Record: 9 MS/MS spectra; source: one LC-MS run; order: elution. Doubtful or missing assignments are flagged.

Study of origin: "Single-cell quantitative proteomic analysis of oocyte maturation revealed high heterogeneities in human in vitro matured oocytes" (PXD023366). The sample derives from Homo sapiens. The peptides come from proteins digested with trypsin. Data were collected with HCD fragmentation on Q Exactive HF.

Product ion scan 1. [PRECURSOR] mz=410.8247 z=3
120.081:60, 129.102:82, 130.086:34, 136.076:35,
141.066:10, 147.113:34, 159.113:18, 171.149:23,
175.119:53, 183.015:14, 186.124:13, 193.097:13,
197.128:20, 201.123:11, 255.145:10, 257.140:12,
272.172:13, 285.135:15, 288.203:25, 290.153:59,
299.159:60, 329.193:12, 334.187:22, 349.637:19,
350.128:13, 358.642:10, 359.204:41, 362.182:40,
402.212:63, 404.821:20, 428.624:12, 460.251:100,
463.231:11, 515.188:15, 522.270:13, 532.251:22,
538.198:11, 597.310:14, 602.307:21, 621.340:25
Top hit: HFDDSSEVEK with a calcium ion in place of two protons (+37.947 Da) (unlocalised)
P(correct): 0.40
Lower-ranked matches: none found
Precursor neutral mass: 1229.452 Da
Annotation: 120.081 (Imm-F), 129.102 (y1-H2O), 130.086 (y1-NH3), 147.113 (y1), 257.140 (a2), 285.135 (b2), 349.637 (y6-H2O^2), 350.128 (y6-NH3^2), 358.642 (y6^2), 404.821 (parent-H2O^3), 428.624 (b7^2), 515.188 (b4), 538.198 (y9-H2O^2)

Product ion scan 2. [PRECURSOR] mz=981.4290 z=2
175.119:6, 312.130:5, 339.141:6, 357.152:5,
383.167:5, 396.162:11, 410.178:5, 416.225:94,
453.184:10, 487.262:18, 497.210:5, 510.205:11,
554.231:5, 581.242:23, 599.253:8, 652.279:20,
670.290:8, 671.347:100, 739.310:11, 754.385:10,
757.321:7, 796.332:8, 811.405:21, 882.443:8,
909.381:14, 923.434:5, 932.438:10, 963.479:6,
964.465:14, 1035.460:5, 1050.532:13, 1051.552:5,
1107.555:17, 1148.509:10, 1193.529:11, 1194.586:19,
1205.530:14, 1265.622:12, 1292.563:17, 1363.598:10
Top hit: GGGAGGGGGAASGPAAGT[+79.9663]PSAPGSR
P(correct): 0.98
Lower-ranked matches: none found
Explained intensity: 91%
Backbone bonds with an ion: 10 of 24
Protein match: Y-box-binding protein 2 (YBX2, Q9Y2T7)
Precursor neutral mass: 1960.843 Da
Annotation: 175.119 (y1), 339.141 (b6-H2O), 357.152 (b6), 396.162 (b7-H2O), 416.225 (y4), 453.184 (b8-H2O), 487.262 (y5), 510.205 (b9-H2O), 581.242 (b10-H2O), 599.253 (b10), 652.279 (b11-H2O), 670.290 (b11), 671.347 (y7), 739.310 (b12-H2O), 754.385 (y8-H3PO4), 757.321 (b12), 796.332 (b13-H2O), 811.405 (y9-H3PO4), 882.443 (y10-H3PO4), 909.381 (y9), 932.438 (parent-H3PO4^2), 1035.460 (b16-H2O), 1050.532 (y12-H3PO4), 1107.555 (y13-H3PO4), 1148.509 (y12), 1193.529 (b18-H3PO4), 1194.586 (y14-H3PO4), 1205.530 (y13), 1265.622 (y15-H3PO4), 1292.563 (y14), 1363.598 (y15)

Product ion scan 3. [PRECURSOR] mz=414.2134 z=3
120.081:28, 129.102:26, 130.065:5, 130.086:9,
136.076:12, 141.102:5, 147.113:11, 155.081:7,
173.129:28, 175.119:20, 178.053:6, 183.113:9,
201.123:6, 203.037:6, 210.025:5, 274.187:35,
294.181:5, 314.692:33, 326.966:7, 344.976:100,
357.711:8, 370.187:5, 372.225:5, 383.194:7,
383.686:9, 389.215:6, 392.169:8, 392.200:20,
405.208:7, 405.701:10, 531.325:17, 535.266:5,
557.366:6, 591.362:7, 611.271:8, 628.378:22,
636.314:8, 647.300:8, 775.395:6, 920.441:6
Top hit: GGTHLKEEDVR
P(correct): 0.85
Lower-ranked matches: none found
Explained intensity: 14%
Backbone bonds with an ion: 5 of 10
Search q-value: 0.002
Protein match: NACHT, LRR and PYD domains-containing protein 5 (NLRP5, P59047)
Precursor neutral mass: 1239.618 Da
Annotation: 175.119 (y1), 274.187 (y2), 389.215 (y3), 647.300 (y5), 775.395 (y6)

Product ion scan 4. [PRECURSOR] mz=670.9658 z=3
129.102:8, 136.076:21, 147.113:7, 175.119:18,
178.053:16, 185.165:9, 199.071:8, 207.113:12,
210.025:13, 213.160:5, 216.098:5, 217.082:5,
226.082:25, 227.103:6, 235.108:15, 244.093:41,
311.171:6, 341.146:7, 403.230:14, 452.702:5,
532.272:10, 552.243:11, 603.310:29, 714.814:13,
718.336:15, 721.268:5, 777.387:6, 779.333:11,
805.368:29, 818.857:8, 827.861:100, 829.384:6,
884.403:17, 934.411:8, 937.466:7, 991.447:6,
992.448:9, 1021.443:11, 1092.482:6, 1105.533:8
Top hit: unidentified
Precursor neutral mass: 2009.876 Da

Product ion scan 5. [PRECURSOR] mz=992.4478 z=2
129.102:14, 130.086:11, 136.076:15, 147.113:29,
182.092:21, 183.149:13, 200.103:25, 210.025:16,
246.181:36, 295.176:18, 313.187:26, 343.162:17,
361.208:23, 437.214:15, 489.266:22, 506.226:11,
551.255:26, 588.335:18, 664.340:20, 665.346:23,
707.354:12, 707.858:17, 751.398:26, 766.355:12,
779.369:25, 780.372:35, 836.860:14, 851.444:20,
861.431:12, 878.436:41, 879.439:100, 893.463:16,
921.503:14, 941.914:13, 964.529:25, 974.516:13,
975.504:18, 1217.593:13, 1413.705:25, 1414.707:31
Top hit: QAIPLDENEGIYVQDVK with an iron(III) ion in place of three protons (+52.911 Da); the site is not settled
P(correct): 0.90
Lower-ranked matches: none found
Protein match: Major vault protein (MVP, Q14764)
Precursor neutral mass: 1982.881 Da
Annotation: 129.102 (y1-H2O), 130.086 (y1-NH3), 136.076 (Imm-Y), 147.113 (y1), 182.092 (b2-H2O), 200.103 (b2), 246.181 (y2), 295.176 (b3-H2O), 313.187 (b3), 343.162 (internal VQD), 361.208 (y3), 489.266 (y4), 506.226 (internal YVQD), 588.335 (y5), 751.398 (y6), 921.503 (y8)

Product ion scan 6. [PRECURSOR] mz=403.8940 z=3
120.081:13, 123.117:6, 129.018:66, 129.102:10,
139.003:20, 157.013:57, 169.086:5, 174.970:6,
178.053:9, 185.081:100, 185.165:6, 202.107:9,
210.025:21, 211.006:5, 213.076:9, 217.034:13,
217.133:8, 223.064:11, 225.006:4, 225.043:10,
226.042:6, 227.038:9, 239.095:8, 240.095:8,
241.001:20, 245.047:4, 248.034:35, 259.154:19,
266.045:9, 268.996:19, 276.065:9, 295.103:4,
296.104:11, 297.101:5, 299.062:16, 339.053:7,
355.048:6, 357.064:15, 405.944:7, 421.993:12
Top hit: VPFAFKWWK with an M+1 precursor
P(correct): 0.50
Lower-ranked matches: none found
Precursor neutral mass: 1208.660 Da (M+1 peak)
Annotation: 120.081 (Imm-F), 129.102 (y1-H2O)

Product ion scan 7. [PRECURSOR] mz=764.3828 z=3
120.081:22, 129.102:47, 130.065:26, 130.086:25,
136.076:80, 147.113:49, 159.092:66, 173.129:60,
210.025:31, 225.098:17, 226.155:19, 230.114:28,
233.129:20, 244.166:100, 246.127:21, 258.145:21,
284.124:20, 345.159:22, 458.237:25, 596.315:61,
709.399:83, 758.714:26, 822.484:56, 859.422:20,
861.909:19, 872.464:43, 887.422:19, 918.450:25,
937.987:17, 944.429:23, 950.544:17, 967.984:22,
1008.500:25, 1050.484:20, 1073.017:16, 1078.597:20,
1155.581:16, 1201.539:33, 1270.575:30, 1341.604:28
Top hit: unknown
Precursor neutral mass: 2290.127 Da

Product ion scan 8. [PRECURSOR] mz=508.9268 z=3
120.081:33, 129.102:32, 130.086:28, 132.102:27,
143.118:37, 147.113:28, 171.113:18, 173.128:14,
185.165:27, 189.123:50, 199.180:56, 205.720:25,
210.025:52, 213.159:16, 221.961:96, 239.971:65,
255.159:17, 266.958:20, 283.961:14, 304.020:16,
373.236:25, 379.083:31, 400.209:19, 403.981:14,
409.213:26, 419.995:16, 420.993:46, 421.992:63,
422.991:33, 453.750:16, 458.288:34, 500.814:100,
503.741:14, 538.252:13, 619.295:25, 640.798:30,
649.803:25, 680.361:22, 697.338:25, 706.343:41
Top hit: LLESLISPDC[+57.0215]VLK plus a calcium ion in place of two protons (+37.947 Da), site not determined
P(correct): 0.35
Lower-ranked matches: none found
Precursor neutral mass: 1523.759 Da
Annotation: 129.102 (y1-H2O), 130.086 (y1-NH3), 147.113 (y1), 199.180 (a2), 640.798 (y11-H2O^2), 649.803 (y11^2), 697.338 (y12-H2O^2), 706.343 (y12^2)

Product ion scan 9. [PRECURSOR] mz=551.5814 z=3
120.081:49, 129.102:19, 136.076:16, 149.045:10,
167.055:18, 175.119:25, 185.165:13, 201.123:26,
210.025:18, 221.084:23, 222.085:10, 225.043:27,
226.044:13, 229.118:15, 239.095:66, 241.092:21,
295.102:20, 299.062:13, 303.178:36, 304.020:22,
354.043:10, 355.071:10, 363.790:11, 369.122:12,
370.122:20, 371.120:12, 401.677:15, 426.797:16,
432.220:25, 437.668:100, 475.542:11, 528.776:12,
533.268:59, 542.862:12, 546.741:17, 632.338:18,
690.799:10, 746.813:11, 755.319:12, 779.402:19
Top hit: VEFTFPDFVTEGAR + a calcium ion in place of two protons (+37.947 Da) (site open)
P(correct): 0.90
Lower-ranked matches: none found
Protein match: Aurora kinase A (AURKA, O14965)
Precursor neutral mass: 1651.722 Da
Annotation: 120.081 (Imm-F), 175.119 (y1), 201.123 (a2), 229.118 (b2), 303.178 (y3), 432.220 (y4), 475.542 (y12^3), 533.268 (y5), 632.338 (y6), 779.402 (y7)